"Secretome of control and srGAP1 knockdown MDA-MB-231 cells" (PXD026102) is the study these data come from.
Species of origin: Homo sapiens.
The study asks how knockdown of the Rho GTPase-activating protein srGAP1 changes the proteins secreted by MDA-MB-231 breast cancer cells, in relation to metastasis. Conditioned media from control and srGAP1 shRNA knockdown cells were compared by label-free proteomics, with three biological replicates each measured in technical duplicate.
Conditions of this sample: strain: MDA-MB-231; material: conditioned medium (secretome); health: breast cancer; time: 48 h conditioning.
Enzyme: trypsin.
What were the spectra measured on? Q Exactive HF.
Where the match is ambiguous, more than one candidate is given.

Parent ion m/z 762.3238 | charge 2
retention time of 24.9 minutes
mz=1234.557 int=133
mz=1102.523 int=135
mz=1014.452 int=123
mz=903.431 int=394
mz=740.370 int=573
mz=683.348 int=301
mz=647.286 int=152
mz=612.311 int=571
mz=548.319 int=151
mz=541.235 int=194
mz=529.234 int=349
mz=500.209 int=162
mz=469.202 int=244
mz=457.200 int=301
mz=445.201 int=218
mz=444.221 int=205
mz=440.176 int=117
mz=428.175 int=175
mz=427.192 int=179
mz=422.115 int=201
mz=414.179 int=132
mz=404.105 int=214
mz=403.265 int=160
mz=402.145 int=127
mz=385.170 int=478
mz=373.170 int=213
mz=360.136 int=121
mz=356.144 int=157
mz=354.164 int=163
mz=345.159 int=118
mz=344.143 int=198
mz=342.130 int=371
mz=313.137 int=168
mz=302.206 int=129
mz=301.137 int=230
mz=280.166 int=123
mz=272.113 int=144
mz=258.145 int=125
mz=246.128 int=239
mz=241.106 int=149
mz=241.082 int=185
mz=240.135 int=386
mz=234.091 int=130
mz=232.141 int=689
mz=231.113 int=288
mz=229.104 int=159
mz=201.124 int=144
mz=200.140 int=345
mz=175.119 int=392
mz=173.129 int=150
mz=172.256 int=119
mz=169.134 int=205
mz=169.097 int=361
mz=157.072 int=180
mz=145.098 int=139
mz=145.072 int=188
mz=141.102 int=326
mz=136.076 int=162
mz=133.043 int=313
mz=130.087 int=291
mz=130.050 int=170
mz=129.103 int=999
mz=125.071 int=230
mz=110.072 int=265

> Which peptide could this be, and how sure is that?
C(cam)TC(cam)AQGYAPAPDGR
Match confidence: confident, 98%

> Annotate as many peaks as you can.
175.119 y1
232.141 y2
444.221 y4
612.311 y6
683.348 y7
903.431 y9
1102.523 y11
422.115 b3
427.192 y4-NH3
404.105 b3-H2O
133.043 a1
234.091 a2
240.135 int. APA
360.136 int. C(cam)AQ
136.076 Y immonium

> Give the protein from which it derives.
Latent-transforming growth factor beta-binding protein 3 (LTBP3, Q9NS15), residues 768 to 781.

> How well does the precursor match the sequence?
Against the calculated m/z of 762.3219, the error is +2.5 ppm.